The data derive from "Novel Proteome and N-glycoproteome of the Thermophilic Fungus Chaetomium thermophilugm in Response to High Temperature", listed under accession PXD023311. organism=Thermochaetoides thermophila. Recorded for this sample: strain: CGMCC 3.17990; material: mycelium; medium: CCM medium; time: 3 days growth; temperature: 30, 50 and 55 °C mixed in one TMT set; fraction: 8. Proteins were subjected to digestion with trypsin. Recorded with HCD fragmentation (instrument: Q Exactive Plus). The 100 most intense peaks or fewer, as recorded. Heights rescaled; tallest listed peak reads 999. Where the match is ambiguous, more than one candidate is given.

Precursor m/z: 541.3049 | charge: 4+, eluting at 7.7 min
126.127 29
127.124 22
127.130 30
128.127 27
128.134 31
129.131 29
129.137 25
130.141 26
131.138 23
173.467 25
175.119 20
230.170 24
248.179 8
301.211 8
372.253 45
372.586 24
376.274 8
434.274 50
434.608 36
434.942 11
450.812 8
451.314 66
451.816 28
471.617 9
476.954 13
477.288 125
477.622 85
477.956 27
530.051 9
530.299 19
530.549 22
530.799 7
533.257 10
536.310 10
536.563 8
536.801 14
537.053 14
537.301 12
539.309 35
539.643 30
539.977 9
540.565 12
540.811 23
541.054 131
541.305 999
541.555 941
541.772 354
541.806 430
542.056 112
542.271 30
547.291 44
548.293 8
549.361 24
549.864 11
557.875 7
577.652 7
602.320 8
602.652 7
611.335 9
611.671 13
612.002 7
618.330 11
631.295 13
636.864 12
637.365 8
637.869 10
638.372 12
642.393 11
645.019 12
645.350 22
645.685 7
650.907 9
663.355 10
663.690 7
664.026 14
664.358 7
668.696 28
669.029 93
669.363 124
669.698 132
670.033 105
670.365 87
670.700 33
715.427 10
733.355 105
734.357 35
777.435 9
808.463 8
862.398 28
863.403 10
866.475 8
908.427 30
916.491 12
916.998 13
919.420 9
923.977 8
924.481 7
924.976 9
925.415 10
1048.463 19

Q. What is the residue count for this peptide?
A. 14 residues in total.

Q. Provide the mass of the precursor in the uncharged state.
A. Multiplying (m/z − 1.00728) by 4 gives a neutral mass of 2161.190 Da.

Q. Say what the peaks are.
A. 376.274 is y1 +K[TMT6plex]; 451.314 is y4++ +PAK[TMT6plex]; 301.211 is y4+++; 557.875 is y6++ +GR; 372.253 is y6+++; 650.907 is y8++ +GE; 434.274 is y8+++; 715.427 is y9++ +E; 477.288 is y9+++; 808.463 is y11++ +AD; 539.309 is y11+++; 577.652 is y12+++ +D; 916.491 is y13++ +T; 611.335 is y13+++; 547.291 is b3 +[TMT6plex]-TTD; 618.330 is b4 +A; 733.355 is b5 +D; 862.398 is b6 +E; 919.420 is b7 +G; 1048.463 is b8 +E; 631.295 is b10++ +GR; 549.361 is y6-NH3++; 642.393 is y8-NH3++; 536.801 is parent-H2O++++; 537.053 is parent-NH3++++; 541.305 is parent++++; 230.170 is whole tag; 126.127 is reporter; 127.124 is reporter; 127.130 is reporter; 128.127 is reporter; 128.134 is reporter; 129.131 is reporter; 129.137 is reporter; 130.141 is reporter; 131.138 is reporter; 372.586 is y6+++ 13C; 434.608 is y8+++ 13C; 434.942 is y8+++ 13C2; 451.816 is y4++ 13C; 477.622 is y9+++ 13C; 477.956 is y9+++ 13C2; 537.301 is parent-NH3++++ 13C; 539.643 is y11+++ 13C; 539.977 is y11+++ 13C2; 541.555 is parent++++ 13C; 541.806 is parent++++ 13C2; 542.056 is parent++++ 13C3; 548.293 is b3 13C; 549.864 is y6-NH3++ 13C; 611.671 is y13+++ 13C; 612.002 is y13+++ 13C2; 734.357 is b5 13C; 863.403 is b6 13C; 916.998 is y13++ 13C

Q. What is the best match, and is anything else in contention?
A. [TMT6plex]-TTDADEGEGRPAK[TMT6plex]K[TMT6plex] (secure, 99%)

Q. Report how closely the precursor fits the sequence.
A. Referenced to the computed m/z of 541.3060, the error is -2.0 ppm.